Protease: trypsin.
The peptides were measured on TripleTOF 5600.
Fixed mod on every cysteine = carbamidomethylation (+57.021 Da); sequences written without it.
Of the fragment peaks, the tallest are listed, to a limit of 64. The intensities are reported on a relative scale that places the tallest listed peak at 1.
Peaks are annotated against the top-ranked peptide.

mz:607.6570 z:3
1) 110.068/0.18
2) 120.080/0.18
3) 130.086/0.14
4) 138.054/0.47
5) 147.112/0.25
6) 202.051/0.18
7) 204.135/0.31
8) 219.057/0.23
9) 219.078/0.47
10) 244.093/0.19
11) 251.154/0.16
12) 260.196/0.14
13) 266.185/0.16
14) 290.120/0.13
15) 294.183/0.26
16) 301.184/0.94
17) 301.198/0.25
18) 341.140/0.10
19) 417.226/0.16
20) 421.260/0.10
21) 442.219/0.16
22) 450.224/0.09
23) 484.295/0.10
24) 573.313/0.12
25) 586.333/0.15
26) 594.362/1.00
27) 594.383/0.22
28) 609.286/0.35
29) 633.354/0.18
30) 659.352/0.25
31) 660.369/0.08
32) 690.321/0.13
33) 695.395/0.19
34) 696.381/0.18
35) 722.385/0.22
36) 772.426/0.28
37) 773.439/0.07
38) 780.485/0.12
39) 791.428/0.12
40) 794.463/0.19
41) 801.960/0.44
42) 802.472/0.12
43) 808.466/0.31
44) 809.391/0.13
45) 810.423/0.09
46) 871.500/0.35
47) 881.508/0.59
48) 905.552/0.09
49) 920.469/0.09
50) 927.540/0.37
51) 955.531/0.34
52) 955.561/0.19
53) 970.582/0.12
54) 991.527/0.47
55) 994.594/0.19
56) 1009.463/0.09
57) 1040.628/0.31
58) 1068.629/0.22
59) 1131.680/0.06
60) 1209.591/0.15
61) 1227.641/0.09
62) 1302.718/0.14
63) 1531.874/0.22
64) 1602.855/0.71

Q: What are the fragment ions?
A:
* 147.112 = y1
* 204.135 = y2
* 301.184 = y3
* 594.362 = y6
* 794.463 = y8
* 881.508 = y9
* 994.594 = y10
* 1531.874 = y15
* 1602.855 = y16
* 801.960 = y16^2+
* 219.078 = b2
* 290.120 = b3
* 690.321 = b7
* 130.086 = y1-NH3
* 1009.463 = b10-H2O
* 1209.591 = b12-H2O
* 294.183 = internal-PPV

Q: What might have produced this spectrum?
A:
1. AM[Oxidation]AESAIHISSIPPVPGK: high

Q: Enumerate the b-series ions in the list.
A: b2, b3 and b7.